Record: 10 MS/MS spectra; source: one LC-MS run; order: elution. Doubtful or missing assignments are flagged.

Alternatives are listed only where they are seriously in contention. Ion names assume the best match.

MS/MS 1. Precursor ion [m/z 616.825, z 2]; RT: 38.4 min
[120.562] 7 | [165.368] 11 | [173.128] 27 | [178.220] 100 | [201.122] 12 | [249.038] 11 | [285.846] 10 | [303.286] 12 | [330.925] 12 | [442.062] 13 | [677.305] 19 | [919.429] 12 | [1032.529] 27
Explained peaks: {"173.128": "a2+", "201.122": "b2+", "677.305": "y5+", "919.429": "y6+", "1032.529": "y7+"}
Call: TVLK(gg)QEMNR, probable
Bonds covered: 3 of 8 | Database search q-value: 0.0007 | Source protein: N-alpha-acetyltransferase 15, NatA auxiliary subunit (NAA15, Q9BXJ9) | Observed mass: 1231.635 Da | Stretches of unproven order: T1-V2, Q5-R9

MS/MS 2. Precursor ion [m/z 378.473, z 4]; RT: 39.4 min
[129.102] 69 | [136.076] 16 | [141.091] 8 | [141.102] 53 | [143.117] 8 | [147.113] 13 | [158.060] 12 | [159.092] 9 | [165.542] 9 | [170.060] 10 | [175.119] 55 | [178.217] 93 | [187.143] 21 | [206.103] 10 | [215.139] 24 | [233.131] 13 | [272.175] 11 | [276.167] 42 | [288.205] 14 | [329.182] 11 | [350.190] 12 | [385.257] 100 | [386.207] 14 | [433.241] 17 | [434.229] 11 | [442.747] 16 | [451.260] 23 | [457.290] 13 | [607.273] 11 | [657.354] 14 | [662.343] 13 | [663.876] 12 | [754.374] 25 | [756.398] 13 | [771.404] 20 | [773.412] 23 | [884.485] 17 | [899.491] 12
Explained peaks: {"175.119": "y1+", "288.205": "y2+", "385.257": "y3+", "386.207": "b6++", "434.229": "b7-NH3++", "442.747": "b7++", "754.374": "b6-NH3+", "771.404": "b6+", "884.485": "b7+"}
Call: KLDREEIK(gg)PIR, confident
Bonds covered: 5 of 10 | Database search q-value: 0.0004 | Source protein: Carnitine O-palmitoyltransferase 1, liver isoform (CPT1A, P50416) | Observed mass: 1509.863 Da | Stretches of unproven order: K1-E6

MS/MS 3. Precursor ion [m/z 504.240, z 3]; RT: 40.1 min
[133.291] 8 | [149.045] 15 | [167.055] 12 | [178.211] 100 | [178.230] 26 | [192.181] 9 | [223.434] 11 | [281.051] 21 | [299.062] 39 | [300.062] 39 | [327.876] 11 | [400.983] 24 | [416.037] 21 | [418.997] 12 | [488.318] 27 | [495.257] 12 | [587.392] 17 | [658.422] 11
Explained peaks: {"488.318": "y3+", "587.392": "y4+", "658.422": "y5+"}
Call: M(ox)DETDASSAVK(gg)VK, likely; or M(ox)DETDASSAVKVK(gg), unlikely
The peaks do not settle the modification site.
Source protein: TAR DNA-binding protein 43 (TARDBP, Q13148) | Observed mass: 1509.698 Da

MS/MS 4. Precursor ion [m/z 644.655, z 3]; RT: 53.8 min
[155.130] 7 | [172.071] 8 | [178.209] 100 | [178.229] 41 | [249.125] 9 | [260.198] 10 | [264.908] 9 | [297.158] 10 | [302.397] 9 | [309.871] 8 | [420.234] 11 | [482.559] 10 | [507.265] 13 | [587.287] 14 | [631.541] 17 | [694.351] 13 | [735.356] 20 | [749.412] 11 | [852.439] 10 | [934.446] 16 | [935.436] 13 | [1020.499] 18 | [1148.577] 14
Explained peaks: {"507.265": "y5+", "749.412": "y6+", "1020.499": "y9+", "1148.577": "y10+"}
Call: EGLLDQQQGDVK(gg)TGAMK, probable
Bonds covered: 4 of 16 | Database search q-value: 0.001 | Source protein: Unhealthy ribosome biogenesis protein 2 homolog (URB2, Q14146) | Observed mass: 1930.943 Da | Stretches of unproven order: E1-Q7, G9-V11, T13-K17

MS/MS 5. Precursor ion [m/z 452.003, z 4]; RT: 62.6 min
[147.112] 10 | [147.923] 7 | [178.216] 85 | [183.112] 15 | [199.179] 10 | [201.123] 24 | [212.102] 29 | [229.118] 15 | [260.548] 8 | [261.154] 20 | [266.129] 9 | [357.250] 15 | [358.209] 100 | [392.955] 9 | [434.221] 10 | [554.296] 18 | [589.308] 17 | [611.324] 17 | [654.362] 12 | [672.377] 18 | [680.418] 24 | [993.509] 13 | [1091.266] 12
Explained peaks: {"147.112": "y1+", "201.123": "a2+", "212.102": "int PN", "229.118": "b2+", "261.154": "y2+", "358.209": "y3+", "554.296": "b9++", "611.324": "b10++"}
Call: LDSGK(gg)ELHINLIPNK, probable
Bonds covered: 6 of 14 | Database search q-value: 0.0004 | Observed mass: 1803.983 Da | Stretches of unproven order: L1-D2, S3-I9

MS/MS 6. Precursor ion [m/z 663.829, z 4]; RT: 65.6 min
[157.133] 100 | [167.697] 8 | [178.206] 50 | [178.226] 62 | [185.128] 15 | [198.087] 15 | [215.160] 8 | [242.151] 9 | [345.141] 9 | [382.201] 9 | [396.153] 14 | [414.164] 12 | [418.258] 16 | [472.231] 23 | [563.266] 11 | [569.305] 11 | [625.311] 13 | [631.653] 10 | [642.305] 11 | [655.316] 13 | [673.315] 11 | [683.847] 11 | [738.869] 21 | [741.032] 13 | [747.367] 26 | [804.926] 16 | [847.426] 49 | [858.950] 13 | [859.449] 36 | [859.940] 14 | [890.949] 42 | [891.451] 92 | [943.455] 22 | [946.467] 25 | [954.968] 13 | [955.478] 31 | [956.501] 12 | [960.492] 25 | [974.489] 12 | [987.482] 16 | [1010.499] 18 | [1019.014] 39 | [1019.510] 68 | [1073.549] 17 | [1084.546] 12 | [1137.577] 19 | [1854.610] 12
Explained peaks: {"157.133": "a2+", "185.128": "b2+", "242.151": "b3+", "345.141": "int ASEG", "655.316": "b8-H2O+", "673.315": "b8+", "738.869": "y11-NH3++", "747.367": "y11++", "847.426": "y13++", "858.950": "y14-CH4SO++", "890.949": "y14++", "946.467": "y15-NH3++", "954.968": "y15++", "956.501": "y7-H2O+", "1010.499": "y17-NH3++", "1019.014": "y17++", "1019.510": "y17++ 13C", "1137.577": "y8+"}
Call: AIGSASEGAQSSLQEVYHK(gg)SM(ox)TLK, likely; or AIGSASEGAQSSLQEVYHKSM(ox)TLK(gg), unlikely
The peaks do not settle the modification site.
Source protein: Proteasome subunit alpha type-5 (PSMA5, P28066) | Observed mass: 2651.287 Da

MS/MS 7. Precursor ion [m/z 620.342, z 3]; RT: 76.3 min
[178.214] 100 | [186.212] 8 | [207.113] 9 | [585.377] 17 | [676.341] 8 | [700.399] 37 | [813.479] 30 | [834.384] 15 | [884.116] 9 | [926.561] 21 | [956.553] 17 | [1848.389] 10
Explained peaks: {"585.377": "y4+", "700.399": "y5+", "813.479": "y6+", "834.384": "b7+", "926.561": "y7+"}
Call: YC(cam)PNSVLVIIDVK(gg)PK, likely; or YC(cam)PNSVLVIIDVKPK(gg), unlikely
The peaks do not settle the modification site.
Source protein: 26S proteasome non-ATPase regulatory subunit 7 (PSMD7, P51665) | Observed mass: 1858.004 Da

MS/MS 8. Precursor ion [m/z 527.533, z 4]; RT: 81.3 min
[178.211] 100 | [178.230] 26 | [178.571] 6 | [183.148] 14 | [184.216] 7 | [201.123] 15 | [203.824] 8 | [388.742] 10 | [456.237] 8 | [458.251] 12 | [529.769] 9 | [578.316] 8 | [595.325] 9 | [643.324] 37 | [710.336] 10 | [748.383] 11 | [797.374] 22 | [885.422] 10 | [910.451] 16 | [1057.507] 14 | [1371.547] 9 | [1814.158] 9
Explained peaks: {"458.251": "y3+", "595.325": "b4-NH3+", "643.324": "y10++", "710.336": "y5+", "748.383": "y12++", "797.374": "y6+", "910.451": "y7+", "1057.507": "y8+"}
Call: QLK(gg)QPIDIFLSHDWPR, probable
Bonds covered: 7 of 15 | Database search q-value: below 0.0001 | Source protein: Lariat debranching enzyme (DBR1, Q9UK59) | Observed mass: 2106.103 Da | Stretches of unproven order: Q1-Q4, P5-I6, D7-I8, H12-D13, W14-R16

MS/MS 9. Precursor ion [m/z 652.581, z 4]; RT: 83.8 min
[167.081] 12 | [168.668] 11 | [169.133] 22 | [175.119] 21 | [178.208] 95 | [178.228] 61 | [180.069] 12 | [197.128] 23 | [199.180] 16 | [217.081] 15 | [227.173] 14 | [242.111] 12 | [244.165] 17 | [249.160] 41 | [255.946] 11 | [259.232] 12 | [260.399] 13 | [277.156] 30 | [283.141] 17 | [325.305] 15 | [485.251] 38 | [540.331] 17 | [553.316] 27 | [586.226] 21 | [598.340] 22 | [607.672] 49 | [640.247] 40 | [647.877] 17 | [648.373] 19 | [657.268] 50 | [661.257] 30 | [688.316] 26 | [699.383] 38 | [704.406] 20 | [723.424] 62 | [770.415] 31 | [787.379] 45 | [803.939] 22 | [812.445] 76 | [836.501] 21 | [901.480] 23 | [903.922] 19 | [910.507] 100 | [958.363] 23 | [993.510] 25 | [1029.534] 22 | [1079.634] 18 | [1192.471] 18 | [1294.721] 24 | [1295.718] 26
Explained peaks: {"175.119": "y1+", "283.141": "int PNA", "553.316": "y4+", "586.226": "b5+", "640.247": "b6-NH3+", "647.877": "y10++", "648.373": "y10++ 13C", "657.268": "b6+", "704.406": "y11++", "723.424": "y6+", "803.939": "y13-NH3++", "812.445": "y13++", "836.501": "y7+", "910.507": "y15++", "1294.721": "y10+", "1295.718": "y10+ 13C"}
Call: QDMPNAMPVSELTDK(gg)LGLQHLR, probable
Bonds covered: 10 of 21 | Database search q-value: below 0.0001 | Source protein: ADP-ribosylation factor 5 (ARF5, P84085) | Observed mass: 2606.295 Da | Stretches of unproven order: Q1-N5, P8-V9, S10-E11, T13-K15, G17-L18, Q19-L21

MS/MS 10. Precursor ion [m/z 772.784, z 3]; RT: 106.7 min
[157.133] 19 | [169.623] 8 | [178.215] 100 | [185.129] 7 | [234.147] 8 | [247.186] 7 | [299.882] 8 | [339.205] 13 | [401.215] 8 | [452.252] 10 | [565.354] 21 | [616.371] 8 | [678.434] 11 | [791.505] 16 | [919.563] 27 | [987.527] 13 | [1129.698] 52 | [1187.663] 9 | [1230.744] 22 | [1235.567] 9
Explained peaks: {"157.133": "a2+", "185.129": "b2+", "234.147": "y2+", "339.205": "int PLQ", "401.215": "int SAK(gg)", "452.252": "y4+", "565.354": "y10++", "791.505": "y7+", "919.563": "y8+", "987.527": "b9+", "1129.698": "y10+", "1187.663": "b11+", "1230.744": "y11+"}
Call: AISAK(gg)GMTLVTPLQLLLFASK, probable
Bonds covered: 8 of 20 | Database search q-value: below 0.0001 | Source protein: ATP-dependent RNA helicase A (DHX9, Q08211) | Observed mass: 2315.330 Da | Stretches of unproven order: A1-I2, S3-L9, P12-L13, F18-A19, S20-K21

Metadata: The sample under study is from Homo sapiens. Sample conditions: strain: HEK293T; material: cells; genotype: mysterin RING finger mutant (H4014N) overexpression; extract: K-ε-GG ubiquitin remnant peptide enrichment. Cleaved with trypsin. Acquisition details: instrument Orbitrap Fusion Lumos, fragmentation HCD.